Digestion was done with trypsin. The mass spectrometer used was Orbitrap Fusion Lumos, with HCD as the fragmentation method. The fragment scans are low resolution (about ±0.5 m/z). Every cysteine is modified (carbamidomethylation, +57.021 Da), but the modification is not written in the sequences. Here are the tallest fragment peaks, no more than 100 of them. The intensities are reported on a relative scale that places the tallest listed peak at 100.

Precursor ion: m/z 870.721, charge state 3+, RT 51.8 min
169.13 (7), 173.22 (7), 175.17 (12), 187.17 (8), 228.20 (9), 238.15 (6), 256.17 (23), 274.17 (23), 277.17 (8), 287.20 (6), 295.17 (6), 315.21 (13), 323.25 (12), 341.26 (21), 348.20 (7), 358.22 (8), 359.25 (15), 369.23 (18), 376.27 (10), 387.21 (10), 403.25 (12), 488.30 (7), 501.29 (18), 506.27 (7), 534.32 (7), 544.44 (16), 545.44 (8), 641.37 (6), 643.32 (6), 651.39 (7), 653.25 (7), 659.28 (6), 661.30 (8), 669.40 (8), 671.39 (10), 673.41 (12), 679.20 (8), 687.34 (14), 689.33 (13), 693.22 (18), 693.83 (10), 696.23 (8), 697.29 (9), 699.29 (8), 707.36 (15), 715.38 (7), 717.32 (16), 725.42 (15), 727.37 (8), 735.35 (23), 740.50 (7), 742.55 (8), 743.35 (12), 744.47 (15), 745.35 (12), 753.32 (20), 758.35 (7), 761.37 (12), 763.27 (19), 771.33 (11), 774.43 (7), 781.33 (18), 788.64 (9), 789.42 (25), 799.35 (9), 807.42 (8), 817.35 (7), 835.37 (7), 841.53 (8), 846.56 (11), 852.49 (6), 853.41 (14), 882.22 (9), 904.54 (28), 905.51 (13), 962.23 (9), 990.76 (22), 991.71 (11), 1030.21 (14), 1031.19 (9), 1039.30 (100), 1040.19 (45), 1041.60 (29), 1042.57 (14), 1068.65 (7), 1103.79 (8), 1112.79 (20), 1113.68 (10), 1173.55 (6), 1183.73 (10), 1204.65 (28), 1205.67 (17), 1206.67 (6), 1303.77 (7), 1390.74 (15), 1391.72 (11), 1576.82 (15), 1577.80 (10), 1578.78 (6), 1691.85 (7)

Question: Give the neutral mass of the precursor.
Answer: Using (m/z − 1.00728) × 3, the mass is 2609.141 Da.

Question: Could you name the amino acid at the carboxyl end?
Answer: Residue: arginine (R).

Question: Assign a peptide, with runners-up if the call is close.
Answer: EGSIFPGCADGESVYHCAEGALQR (confident)

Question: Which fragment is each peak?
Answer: {"y1 +R": 175.17, "y5": 544.44, "y6 +E": 673.41, "y7 +A": 744.47, "y8 +C": 904.54, "y9 +H": 1041.60, "y10 +Y": 1204.65, "y11 +V": 1303.77, "y12 +S": 1390.74, "y14 +GE": 1576.82, "y15 +D": 1691.85, "y15^2": 846.56, "y16^2 +A": 882.22, "y17^2 +C": 962.23, "y18^2 +G": 990.76, "y19^2 +P": 1039.30, "y19^3": 693.22, "y20^2 +F": 1112.79, "b2 +EG": 187.17, "b3 +S": 274.17, "b4 +I": 387.21, "b5 +F": 534.32, "y19-18^2": 1030.21, "b2-18": 169.13, "b3-18": 256.17, "b4-18": 369.23, "a4": 359.25, "y8+i": 905.51, "y9+i": 1042.57, "y10+i": 1205.67, "y12+i": 1391.72, "y14+i": 1577.80}

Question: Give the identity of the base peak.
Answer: m/z 1039.30 represents y19^2, namely the last 19 residues (PGCADGESVYHCAEGALQR), charge 2+.

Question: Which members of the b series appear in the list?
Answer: b2, b3, b4 and b5.

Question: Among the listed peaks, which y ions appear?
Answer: y1, y5, y6, y7, y8, y9, y10, y11, y12, y14, y15, y16, y17, y18, y19 and y20.